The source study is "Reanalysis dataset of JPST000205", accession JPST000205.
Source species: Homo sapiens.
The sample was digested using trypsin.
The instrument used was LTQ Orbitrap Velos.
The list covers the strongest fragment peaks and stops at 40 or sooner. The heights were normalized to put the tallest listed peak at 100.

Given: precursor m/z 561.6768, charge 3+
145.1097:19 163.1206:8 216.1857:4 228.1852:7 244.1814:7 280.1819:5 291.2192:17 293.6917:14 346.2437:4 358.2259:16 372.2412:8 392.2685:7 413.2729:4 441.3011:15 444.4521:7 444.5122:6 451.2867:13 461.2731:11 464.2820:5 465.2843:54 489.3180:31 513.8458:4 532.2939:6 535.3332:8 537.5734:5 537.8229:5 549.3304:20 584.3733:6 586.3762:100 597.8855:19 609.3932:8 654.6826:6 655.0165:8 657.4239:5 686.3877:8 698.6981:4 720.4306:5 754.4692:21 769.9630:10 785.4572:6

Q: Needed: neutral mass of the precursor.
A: It is 1682.009 Da, since (m/z − 1.00728) × 3 gives that value.

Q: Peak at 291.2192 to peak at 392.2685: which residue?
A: Here the gap is 101.0493, a match for threonine (T) with its residue mass of 101.0477.

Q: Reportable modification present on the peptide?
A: Yes (an iTRAQ 4-plex tag on the N-terminus, an iTRAQ 4-plex tag on K6 and an iTRAQ 4-plex tag on K12).

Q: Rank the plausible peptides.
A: (itraq4)-VNMPAK(itraq4)PAPPTK(itraq4) (prob. 90%)

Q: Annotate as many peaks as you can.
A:
145.1097 → intact tag
216.1857 → a1
244.1814 → b1
291.2192 → y1
293.6917 → y4(2+)
358.2259 → b2
392.2685 → y2
441.3011 → internal-PAK(itraq4)
461.2731 → a3
465.2843 → b6(2+)
489.3180 → y3
549.3304 → b8(2+)
586.3762 → y4
597.8855 → y9(2+)
609.3932 → internal-PAK(itraq4)PA
720.4306 → y11(2+)
754.4692 → y6

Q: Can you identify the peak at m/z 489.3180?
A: Identity of m/z 489.3180: y3 - the last 3 residues (PTK), charge 1+.

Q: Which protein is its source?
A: Cytoskeleton-associated protein 5 (CKAP5, Q14008), residues 1078 to 1089.

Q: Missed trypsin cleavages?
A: No missed sites.

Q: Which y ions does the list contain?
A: y1, y2, y3, y4, y6, y9 and y11.